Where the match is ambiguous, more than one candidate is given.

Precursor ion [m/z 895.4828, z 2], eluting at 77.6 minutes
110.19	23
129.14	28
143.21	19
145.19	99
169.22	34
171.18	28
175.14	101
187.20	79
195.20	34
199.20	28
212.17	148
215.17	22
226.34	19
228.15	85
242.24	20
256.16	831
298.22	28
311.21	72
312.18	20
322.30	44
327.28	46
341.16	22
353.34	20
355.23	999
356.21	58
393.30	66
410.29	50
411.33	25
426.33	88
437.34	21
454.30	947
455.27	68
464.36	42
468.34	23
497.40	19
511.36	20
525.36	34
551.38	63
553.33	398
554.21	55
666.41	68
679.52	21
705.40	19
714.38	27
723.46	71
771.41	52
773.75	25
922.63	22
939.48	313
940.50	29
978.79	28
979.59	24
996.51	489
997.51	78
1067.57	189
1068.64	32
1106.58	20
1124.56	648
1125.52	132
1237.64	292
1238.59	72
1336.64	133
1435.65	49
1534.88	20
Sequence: [+26.0157]-TQVVVLGAGPAGYSAAFR
Estimated confidence: highly likely
Modifications: an acetaldehyde adduct on the N-terminus; Intensity explained: 87%; Backbone bonds with an ion: 15 of 17; Order taken from the database: T1-Q2, P10-A11
Identified fragments:
110.19	23 "?"
129.14	28 "?"
143.21	19 "?"
145.19	99 "?"
169.22	34 "?"
171.18	28 "?"
175.14	101 "y1"
187.20	79 "?"
195.20	34 "?"
199.20	28 "?"
212.17	148 "?"
215.17	22 "?"
226.34	19 "?"
228.15	85 "a2"
242.24	20 "?"
256.16	831 "b2"
298.22	28 "?"
311.21	72 "?"
312.18	20 "?"
322.30	44 "y2"
327.28	46 "a3"
341.16	22 "?"
353.34	20 "?"
355.23	999 "b3"
356.21	58 "b3 M+1"
393.30	66 "y3"
410.29	50 "?"
411.33	25 "?"
426.33	88 "a4"
437.34	21 "b4-NH3"
454.30	947 "b4"
455.27	68 "b4 M+1"
464.36	42 "y4"
468.34	23 "?"
497.40	19 "?"
511.36	20 "?"
525.36	34 "a5"
551.38	63 "y5"
553.33	398 "b5"
554.21	55 "b5 M+1"
666.41	68 "b6"
679.52	21 "?"
705.40	19 "b7-H2O"
714.38	27 "y6"
723.46	71 "b7"
771.41	52 "y7"
773.75	25 "?"
922.63	22 "?"
939.48	313 "y9"
940.50	29 "y9 M+1"
978.79	28 "?"
979.59	24 "?"
996.51	489 "y10"
997.51	78 "y10 M+1"
1067.57	189 "y11"
1068.64	32 "y11 M+1"
1106.58	20 "y12-H2O"
1124.56	648 "y12"
1125.52	132 "y12 M+1"
1237.64	292 "y13"
1238.59	72 "y13 M+1"
1336.64	133 "y14"
1435.65	49 "y15"
1534.88	20 "y16"

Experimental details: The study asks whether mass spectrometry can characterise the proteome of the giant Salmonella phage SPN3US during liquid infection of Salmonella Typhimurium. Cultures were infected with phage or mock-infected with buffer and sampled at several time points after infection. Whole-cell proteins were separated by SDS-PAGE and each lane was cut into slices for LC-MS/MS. The sample: organism: Salmonella enterica serovar Typhimurium; material: cells; medium: M9CA medium with glucose. The digesting enzyme was trypsin. MS/MS acquired on Orbitrap Fusion Lumos. Fragments were measured at unit resolution, so match them within 0.5 m/z.